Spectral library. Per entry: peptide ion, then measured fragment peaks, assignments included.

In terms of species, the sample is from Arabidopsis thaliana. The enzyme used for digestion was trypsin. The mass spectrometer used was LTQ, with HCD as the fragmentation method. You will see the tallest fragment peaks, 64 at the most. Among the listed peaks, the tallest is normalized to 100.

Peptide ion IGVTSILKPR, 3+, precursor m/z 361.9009
	101.071 : 8
	120.081 : 6
	129.102 : 6
	129.971 : 4
	143.118 : 52 a2
	145.097 : 12
	147.113 : 4
	155.081 : 4
	159.113 : 17
	171.113 : 25 b2
	173.092 : 15
	173.116 : 30
	173.128 : 78
	183.112 : 6
	187.107 : 6
	188.012 : 6
	201.123 : 26
	202.028 : 3
	215.034 : 7
	220.859 : 5
	226.155 : 7
	227.036 : 5
	232.038 : 7
	233.044 : 15
	233.096 : 5
	233.128 : 8
	244.932 : 4
	245.045 : 21
	250.048 : 6
	254.148 : 12
	257.178 : 4 y4^2
	261.123 : 7
	262.050 : 8
	263.056 : 34
	265.057 : 7
	270.144 : 6 internal VTS-18
	287.092 : 6
	288.101 : 11
	288.155 : 5 internal VTS
	303.697 : 4
	304.096 : 4
	305.100 : 22
	306.110 : 17
	323.110 : 5
	341.181 : 7
	343.121 : 4
	343.202 : 6
	344.190 : 5
	344.988 : 40
	346.967 : 38
	348.946 : 6
	357.237 : 7 y6^2
	385.254 : 7
	406.769 : 12 b8^2
	457.295 : 8 y8^2
	462.285 : 5
	483.808 : 8
	492.813 : 5
	496.324 : 5 y4-17
	513.350 : 62 y4
	585.372 : 6
	626.432 : 14 y5
	713.466 : 100 y6
	812.531 : 18
Probability: 0.90
Could also be: IGTVSILKPR, 0.05